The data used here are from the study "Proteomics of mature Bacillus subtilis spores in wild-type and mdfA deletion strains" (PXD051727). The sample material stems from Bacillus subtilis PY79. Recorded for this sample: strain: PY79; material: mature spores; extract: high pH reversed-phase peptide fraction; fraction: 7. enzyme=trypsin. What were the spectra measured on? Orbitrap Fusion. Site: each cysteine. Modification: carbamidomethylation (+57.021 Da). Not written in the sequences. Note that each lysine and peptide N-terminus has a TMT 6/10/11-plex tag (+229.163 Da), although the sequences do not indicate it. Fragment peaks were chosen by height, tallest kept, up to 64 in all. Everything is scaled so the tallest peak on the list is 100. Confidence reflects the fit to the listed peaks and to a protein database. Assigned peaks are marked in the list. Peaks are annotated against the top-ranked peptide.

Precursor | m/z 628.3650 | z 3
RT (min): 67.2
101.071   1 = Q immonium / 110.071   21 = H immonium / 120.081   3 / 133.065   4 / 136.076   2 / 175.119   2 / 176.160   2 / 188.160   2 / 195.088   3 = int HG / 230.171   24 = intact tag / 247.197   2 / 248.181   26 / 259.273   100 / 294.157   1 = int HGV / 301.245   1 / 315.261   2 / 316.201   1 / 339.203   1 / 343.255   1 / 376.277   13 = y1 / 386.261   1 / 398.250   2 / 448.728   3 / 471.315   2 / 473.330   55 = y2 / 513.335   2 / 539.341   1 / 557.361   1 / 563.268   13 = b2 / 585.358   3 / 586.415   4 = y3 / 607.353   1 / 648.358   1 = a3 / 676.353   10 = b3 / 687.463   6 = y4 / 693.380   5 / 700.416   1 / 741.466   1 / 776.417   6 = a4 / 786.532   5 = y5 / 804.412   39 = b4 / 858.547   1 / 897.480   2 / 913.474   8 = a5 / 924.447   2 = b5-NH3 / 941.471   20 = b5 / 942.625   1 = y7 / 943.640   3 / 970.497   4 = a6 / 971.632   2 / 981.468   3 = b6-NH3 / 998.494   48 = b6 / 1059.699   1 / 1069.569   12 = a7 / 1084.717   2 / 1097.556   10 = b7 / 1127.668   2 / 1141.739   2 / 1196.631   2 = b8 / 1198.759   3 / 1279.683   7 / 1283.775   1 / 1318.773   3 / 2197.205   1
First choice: W[Dioxidation]DLQHGVVTIPK [good, 90%]
Elemental formula: C81[13C]8H141N19[15N]2O23
Theoretical neutral mass: 1882.0718 Da
Bonds covered: 10 of 11
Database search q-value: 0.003
Protein match: Glyoxal reductase (yvgN, O32210)
Residues: 221-232
Organism: Bacillus subtilis